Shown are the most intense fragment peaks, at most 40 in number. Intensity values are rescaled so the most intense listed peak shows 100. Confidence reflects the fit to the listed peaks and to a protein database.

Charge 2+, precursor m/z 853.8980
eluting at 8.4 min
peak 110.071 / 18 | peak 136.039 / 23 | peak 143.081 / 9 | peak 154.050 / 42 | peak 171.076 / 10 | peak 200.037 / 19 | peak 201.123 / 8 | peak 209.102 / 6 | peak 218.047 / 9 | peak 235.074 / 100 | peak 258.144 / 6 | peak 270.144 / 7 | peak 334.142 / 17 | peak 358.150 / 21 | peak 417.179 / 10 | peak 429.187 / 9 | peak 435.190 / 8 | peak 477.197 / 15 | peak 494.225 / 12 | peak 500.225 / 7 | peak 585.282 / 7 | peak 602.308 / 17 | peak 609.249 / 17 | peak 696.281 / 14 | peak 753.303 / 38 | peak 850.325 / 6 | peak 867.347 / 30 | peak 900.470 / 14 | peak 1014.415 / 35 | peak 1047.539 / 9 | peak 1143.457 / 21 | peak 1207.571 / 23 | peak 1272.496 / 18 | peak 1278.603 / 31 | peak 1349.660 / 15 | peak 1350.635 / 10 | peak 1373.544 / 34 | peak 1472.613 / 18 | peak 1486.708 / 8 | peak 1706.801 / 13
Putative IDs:
* YGHAAC[Carbamidomethyl]FGLQPGC[Carbamidomethyl]LR: 0.99
Elemental formula: C74H111N23O20S2 | Calculated mass: 1705.7817 Da | Explained intensity: 25% | Bond coverage: 7 of 14 | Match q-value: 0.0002 | Observed mass: 1705.781 Da
Identified fragments:
peak 110.071 / 18 = imm. H | peak 136.039 / 23 = unknown | peak 143.081 / 9 = unknown | peak 154.050 / 42 = unknown | peak 171.076 / 10 = unknown | peak 200.037 / 19 = unknown | peak 201.123 / 8 = unknown | peak 209.102 / 6 = unknown | peak 218.047 / 9 = unknown | peak 235.074 / 100 = unknown | peak 258.144 / 6 = unknown | peak 270.144 / 7 = unknown | peak 334.142 / 17 = unknown | peak 358.150 / 21 = b3 | peak 417.179 / 10 = unknown | peak 429.187 / 9 = b4 | peak 435.190 / 8 = unknown | peak 477.197 / 15 = unknown | peak 494.225 / 12 = unknown | peak 500.225 / 7 = b5 | peak 585.282 / 7 = y5-NH3 | peak 602.308 / 17 = y5 | peak 609.249 / 17 = unknown | peak 696.281 / 14 = unknown | peak 753.303 / 38 = unknown | peak 850.325 / 6 = unknown | peak 867.347 / 30 = unknown | peak 900.470 / 14 = y8 | peak 1014.415 / 35 = unknown | peak 1047.539 / 9 = y9 | peak 1143.457 / 21 = unknown | peak 1207.571 / 23 = y10 | peak 1272.496 / 18 = unknown | peak 1278.603 / 31 = y11 | peak 1349.660 / 15 = y12 | peak 1350.635 / 10 = unknown | peak 1373.544 / 34 = unknown | peak 1472.613 / 18 = unknown | peak 1486.708 / 8 = y13 | peak 1706.801 / 13 = unknown

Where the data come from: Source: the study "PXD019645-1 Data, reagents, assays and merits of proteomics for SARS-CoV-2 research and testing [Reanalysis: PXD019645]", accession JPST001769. Digestion enzyme: trypsin. Instrument | Orbitrap Fusion Lumos.